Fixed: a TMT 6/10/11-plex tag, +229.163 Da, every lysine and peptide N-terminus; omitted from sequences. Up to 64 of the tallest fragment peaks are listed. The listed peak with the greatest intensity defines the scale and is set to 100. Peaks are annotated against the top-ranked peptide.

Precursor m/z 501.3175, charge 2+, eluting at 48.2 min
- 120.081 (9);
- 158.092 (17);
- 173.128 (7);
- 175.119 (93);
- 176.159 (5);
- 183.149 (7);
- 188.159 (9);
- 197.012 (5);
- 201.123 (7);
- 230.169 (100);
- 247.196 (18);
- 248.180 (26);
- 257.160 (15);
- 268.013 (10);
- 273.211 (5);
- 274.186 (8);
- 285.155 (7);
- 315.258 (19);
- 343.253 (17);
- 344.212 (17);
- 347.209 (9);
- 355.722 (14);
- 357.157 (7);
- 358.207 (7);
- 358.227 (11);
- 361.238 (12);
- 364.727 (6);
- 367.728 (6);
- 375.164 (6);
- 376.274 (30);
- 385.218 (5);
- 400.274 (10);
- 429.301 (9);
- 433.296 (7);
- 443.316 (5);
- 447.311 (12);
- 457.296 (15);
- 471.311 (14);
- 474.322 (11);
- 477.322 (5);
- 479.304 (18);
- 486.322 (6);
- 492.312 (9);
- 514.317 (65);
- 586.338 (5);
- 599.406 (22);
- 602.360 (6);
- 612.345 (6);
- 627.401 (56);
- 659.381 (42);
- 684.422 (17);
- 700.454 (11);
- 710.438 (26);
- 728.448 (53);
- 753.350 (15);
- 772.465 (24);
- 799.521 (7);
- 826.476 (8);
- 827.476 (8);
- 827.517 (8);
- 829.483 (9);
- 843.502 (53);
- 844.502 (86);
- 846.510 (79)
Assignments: 158.09 is y1-NH3, 175.12 is y1, 230.17 is intact tag, 257.16 is y2-NH3, 274.19 is y2, 285.16 is int GNL, 315.26 is a1, 343.25 is b1, 358.21 is y3-NH3, 400.27 is b2, 486.32 is a3, 492.31 is parent-H2O++, 514.32 is b3, 599.41 is a4, 602.36 is y5, 627.40 is b4, 659.38 is y6, 700.45 is a5, 710.44 is b5-H2O, 728.45 is b5, 799.52 is a6, 827.52 is b6
Likeliest peptide: IGNLTVR (firm, 98%)
PTMs: only the fixed ones; Calculated mass: 1000.6232 Da; Share of listed intensity explained: 49%; Protein's organism: Drosophila melanogaster; Measured neutral mass: 1000.620 Da

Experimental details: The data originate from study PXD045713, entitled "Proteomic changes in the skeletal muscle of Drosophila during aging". Sample from Drosophila melanogaster. Digestion enzyme: trypsin. The fragmentation method was HCD, and the measurements were made on Orbitrap Fusion.